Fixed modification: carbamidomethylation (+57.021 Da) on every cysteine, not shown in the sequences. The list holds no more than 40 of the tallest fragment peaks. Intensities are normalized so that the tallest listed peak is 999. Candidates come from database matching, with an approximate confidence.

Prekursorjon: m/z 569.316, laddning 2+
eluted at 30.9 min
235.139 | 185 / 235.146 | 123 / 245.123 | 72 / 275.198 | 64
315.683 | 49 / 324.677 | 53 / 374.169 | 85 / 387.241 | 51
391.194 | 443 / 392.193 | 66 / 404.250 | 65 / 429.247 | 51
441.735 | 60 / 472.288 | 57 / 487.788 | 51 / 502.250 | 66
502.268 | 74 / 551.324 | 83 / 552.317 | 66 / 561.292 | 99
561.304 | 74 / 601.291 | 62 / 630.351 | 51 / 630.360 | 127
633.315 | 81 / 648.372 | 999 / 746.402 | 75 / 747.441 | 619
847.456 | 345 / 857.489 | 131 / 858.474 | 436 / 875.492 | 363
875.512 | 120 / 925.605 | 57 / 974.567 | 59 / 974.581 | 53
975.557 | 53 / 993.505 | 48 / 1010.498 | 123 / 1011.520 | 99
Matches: {"YVQVPFEKK": "secure"}
Share of listed intensity explained: 64% | Backbone bonds with an ion: 6 of 8 | Taxon: Candidatus Lokiarchaeum | Observed mass: 1136.617 Da | Order taken from the database: E7-K9
Peak identities:
404.250 → y3
551.324 → y4
648.372 → y5
747.441 → y6
875.492 → y7
974.567 → y8
487.788 → y8^2
391.194 → b3
630.360 → y5-18
315.683 → y5-18^2
857.489 → y7-18
858.474 → y7-17
429.247 → y7-18^2
374.169 → b3-17
235.146 → a2
502.268 → internal PFEK

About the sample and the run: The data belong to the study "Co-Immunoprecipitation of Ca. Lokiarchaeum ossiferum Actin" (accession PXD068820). The specimen is from Candidatus Lokiarchaeum ossiferum. Sample conditions: material: formaldehyde-crosslinked cell lysate; treatment: anti-Lokiactin antibody pull-down; extract: immunoprecipitation, on-bead digest. Enzymatic digestion was performed using trypsin. Tandem mass spectra were obtained on timsTOF HT.